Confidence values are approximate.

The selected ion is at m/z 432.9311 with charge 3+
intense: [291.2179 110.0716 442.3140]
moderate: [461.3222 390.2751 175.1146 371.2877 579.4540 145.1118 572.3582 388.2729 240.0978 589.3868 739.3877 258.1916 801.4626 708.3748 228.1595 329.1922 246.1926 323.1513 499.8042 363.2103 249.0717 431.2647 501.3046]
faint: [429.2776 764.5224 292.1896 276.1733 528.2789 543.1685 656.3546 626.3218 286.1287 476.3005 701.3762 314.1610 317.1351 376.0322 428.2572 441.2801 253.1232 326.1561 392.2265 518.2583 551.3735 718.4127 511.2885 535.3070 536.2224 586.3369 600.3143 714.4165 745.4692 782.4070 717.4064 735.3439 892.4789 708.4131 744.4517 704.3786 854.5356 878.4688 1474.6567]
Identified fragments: {"H immonium": 110.0716, "b1": 258.1916, "y1": 291.2179, "b3": 442.3140, "y3": 461.3222, "y4-NH3": 572.3582, "y4": 589.3868, "b5": 708.4131, "y5": 718.4127}
Sequences that fit:
- (+144.10)-LLAHEQAVK(+144.10), 99%
PTMs: an iTRAQ 4-plex tag on the N-terminus and an iTRAQ 4-plex tag on K9 | Calculated mass: 1295.7805 Da | Mass error: -7.0 ppm | Intensity explained: 32% | Bond coverage: 6 of 8 | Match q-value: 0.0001 | Source protein: Carboxysome shell carbonic anhydrase (csoS3, Q9X5Z3) | Residues: 78-86 | Organism: Acidithiobacillus ferrooxidans | Neutral mass: 1295.771 Da

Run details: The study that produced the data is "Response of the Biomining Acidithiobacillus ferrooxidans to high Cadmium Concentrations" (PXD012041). Organism(s): Acidithiobacillus ferrooxidans ATCC 53993. Sample details: strain: ATCC 53993; material: cells; itraq mix: control (114), adapted to 100 mM CdSO4 (115), 60 min shock in 75 mM CdSO4 (116). The protein sample was treated with trypsin for digestion. Measured on TripleTOF 5600.